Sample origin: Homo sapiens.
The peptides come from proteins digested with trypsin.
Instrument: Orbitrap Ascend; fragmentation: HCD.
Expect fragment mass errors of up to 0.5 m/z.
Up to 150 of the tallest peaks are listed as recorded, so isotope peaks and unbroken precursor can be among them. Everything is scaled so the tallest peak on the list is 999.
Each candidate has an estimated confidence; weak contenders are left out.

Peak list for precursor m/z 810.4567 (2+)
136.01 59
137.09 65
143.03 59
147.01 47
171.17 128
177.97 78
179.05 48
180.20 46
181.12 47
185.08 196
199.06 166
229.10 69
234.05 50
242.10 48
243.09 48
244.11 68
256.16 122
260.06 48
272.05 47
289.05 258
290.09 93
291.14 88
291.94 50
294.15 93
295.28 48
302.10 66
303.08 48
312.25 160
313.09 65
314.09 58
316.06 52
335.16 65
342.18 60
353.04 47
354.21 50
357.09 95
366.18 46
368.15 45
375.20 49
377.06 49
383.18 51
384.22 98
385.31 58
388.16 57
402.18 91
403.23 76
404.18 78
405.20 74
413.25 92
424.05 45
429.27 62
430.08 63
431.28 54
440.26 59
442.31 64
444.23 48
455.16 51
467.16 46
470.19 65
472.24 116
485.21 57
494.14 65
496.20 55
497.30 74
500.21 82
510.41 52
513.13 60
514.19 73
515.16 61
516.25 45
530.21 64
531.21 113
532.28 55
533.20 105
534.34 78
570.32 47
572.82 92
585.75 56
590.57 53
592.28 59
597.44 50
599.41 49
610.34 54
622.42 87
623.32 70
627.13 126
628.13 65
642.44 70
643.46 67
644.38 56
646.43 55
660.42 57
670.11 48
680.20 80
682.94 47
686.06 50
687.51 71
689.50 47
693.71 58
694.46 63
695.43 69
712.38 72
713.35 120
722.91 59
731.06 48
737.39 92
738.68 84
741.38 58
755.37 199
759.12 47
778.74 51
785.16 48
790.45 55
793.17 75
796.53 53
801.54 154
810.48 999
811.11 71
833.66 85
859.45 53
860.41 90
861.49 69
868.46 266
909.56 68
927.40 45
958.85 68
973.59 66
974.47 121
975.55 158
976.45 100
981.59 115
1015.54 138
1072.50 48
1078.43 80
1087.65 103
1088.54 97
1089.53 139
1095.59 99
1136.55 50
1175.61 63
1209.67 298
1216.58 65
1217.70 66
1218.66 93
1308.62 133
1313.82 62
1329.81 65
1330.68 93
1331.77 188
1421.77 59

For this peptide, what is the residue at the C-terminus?
Arginine, symbol R.

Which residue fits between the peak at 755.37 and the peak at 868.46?
A residue mass of 113.08, that of leucine or isoleucine (L/I), matches the observed gap of 113.09.

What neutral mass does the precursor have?
Evaluating 2 × (m/z − 1.00728) gives 1618.899 Da.

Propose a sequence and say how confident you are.
VVLVNNILQNAQER(+10) (confidence 99%)

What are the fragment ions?
171.17,a2+
181.12,b2-H2O+
185.08,y1+
199.06,b2+
294.15,b3-H2O+
312.25,b3+
442.31,y3+
497.30,a5+
513.13,y4+
622.42,b6-NH3+
627.13,y5+
628.13,y5+ iso1
755.37,y6+
801.54,precursor-H2O++
868.46,y7+
975.55,b9-H2O+
976.45,b9-H2O+ iso1
981.59,y8+
1095.59,y9+
1209.67,y10+
1308.62,y11+
1421.77,y12+